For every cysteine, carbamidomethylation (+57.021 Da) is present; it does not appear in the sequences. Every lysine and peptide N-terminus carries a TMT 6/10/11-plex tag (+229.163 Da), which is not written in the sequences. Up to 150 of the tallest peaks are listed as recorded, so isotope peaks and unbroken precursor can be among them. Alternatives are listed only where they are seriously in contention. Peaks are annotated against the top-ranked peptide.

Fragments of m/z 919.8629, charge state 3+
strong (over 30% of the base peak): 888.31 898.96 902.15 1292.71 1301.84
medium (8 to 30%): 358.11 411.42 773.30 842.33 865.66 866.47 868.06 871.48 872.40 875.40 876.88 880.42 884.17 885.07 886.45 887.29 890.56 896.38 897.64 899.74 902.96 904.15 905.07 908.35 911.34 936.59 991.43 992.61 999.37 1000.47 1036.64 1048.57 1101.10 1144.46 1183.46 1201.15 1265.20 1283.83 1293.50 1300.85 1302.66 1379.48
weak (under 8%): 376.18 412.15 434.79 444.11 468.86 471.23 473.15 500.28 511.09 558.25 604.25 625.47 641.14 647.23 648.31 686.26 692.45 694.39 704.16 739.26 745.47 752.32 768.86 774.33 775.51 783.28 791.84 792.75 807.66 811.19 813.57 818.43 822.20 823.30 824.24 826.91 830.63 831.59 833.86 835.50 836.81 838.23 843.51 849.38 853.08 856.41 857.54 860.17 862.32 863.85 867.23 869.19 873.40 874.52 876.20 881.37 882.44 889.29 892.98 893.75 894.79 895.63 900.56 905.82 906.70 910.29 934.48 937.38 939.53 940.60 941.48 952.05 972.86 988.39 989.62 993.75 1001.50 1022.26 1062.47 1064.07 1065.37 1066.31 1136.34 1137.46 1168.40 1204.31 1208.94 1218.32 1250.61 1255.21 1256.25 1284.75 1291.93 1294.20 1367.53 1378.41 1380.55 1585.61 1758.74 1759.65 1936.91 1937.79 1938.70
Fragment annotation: 411.42 y4++, 831.59 y12++, 880.42 y13++, 1036.64 y16++, 1101.10 y17++, 1144.46 y18++, 1201.15 y19++, 358.11 b1+, 471.23 b2+, 558.25 b3+, 686.26 b4+, 773.30 b5+, 886.45 b6+, 999.37 b7+, 911.34 b15++, 1183.46 b18++, 1292.71 b19++, 1048.57 y6-NH3+, 936.59 y5+ or y14++, 774.33 b5+ iso1, 887.29 b6+ iso1, 1000.47 b7+ iso1
Matches:
- QLSQSLLPAIVELAEDAKW[Dioxidation]R 0.85
- another sequence or form 0.15
Modified residues: dioxidation on W19
Formula: C118[13C]8H207N29[15N]2O37
Calculated mass: 2756.5478 Da
Mass error: +6.9 ppm
Cleavages seen: 12 of 19
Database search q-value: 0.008
Precursor neutral mass: 2756.567 Da

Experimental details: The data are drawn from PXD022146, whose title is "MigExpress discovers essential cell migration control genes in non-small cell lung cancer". This one is from Homo sapiens. Sample conditions: material: cultured cells (cell lysate); medium: RPMI with 10% FBS. enzyme=trypsin. MS/MS on Orbitrap Fusion Lumos, fragmentation by CID. Fragment tolerance: 0.5 m/z.